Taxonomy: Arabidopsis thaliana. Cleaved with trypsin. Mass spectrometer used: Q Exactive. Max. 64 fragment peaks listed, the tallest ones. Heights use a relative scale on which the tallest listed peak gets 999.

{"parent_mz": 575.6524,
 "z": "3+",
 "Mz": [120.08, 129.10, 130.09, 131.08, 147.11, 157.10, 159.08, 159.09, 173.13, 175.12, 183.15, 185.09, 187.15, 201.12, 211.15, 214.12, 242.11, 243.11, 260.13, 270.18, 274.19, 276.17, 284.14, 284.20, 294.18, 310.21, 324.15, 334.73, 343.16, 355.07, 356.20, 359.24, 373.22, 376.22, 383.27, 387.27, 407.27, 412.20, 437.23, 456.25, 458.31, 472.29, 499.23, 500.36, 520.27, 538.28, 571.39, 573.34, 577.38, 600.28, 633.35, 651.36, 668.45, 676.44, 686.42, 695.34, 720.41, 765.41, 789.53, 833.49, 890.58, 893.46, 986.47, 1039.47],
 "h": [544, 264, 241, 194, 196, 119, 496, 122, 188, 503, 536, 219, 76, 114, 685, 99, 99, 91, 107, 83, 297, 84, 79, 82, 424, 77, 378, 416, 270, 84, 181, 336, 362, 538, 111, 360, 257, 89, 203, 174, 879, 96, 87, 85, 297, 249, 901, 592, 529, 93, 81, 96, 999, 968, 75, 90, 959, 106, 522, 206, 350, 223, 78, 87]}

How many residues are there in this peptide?
Number of residues: 16.

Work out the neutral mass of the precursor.
(m/z − 1.00728) × 3 = 1723.935 Da.

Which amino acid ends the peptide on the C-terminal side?
Arginine [R].

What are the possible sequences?
SPWQTLTGDAPLVIAR
Conf.: secure, 99%

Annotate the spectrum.
y1 at 175.12; y3 at 359.24; y4 at 458.31; y5 at 571.39; y6 at 668.45; y6^2+ at 334.73; b2 at 185.09; b4 at 499.23; b5 at 600.28; b9 at 986.47; a2 at 157.10; VIA internal at 284.20; PLV internal at 310.21; PWQ internal at 412.20; imm W at 159.09

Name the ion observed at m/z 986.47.
m/z 986.47 is due to b9, that is, the first 9 residues (SPWQTLTGD), charge 1+.

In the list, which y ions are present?
y1, y3, y4, y5 and y6.

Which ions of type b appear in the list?
b2, b4, b5 and b9.

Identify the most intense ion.
m/z 668.45 represents y6, namely the last 6 residues (PLVIAR), charge 1+.